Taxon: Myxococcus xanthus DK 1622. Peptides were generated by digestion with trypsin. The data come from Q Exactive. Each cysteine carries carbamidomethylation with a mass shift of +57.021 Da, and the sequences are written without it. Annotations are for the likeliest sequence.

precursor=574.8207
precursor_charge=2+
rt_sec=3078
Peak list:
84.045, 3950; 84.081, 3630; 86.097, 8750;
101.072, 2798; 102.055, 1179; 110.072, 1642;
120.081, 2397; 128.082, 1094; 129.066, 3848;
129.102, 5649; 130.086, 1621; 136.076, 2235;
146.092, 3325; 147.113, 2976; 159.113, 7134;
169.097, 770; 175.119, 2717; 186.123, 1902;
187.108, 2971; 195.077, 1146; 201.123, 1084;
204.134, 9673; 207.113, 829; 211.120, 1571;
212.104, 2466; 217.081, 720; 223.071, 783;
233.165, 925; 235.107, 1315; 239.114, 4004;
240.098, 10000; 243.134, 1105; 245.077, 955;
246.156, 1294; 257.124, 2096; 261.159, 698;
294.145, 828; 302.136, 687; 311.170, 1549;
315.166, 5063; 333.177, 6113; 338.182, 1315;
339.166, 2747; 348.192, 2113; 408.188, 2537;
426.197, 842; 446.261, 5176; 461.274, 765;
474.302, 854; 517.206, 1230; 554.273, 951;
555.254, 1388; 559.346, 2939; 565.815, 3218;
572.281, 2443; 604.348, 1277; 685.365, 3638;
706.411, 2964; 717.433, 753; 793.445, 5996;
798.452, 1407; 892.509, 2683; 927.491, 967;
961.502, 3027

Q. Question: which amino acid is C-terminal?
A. Lysine, i.e. K.

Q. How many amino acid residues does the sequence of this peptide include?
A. It contains 10 residues.

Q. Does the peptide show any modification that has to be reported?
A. None to report.

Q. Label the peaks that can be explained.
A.
E-H2O immonium 84.045
K-NH3 immonium 84.081
L/I immonium 86.097
a1 101.072
E immonium 102.055
F immonium 120.081
y1-H2O 129.102
y1-NH3 130.086
y1 147.113
y2-H2O 186.123
y2-NH3 187.108
y2 204.134
internal SF-CO 207.113
internal FI-CO 233.165
internal SF 235.107
b2-H2O 239.114
b2-NH3 240.098
internal IE 243.134
b2 257.124
internal FI 261.159
y3-H2O 315.166
y3 333.177
b3-H2O 338.182
b3-NH3 339.166
internal SFI 348.192
b4-NH3 426.197
y4 446.261
internal SFII 461.274
y5 559.346
parent-H2O^2 565.815
b5-H2O 572.281
b6-H2O 685.365
y6 706.411
y7 793.445
b7-H2O 798.452
y8 892.509
b8-H2O 927.491

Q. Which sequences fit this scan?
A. QQVSFIIEGK [0.99]

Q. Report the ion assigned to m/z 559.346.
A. The peak at m/z 559.346 comes from y5, that is, the last 5 residues (IIEGK), charge 1+.

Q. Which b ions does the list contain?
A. b2.

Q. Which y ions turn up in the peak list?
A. y1, y2, y3, y4, y5, y6, y7 and y8.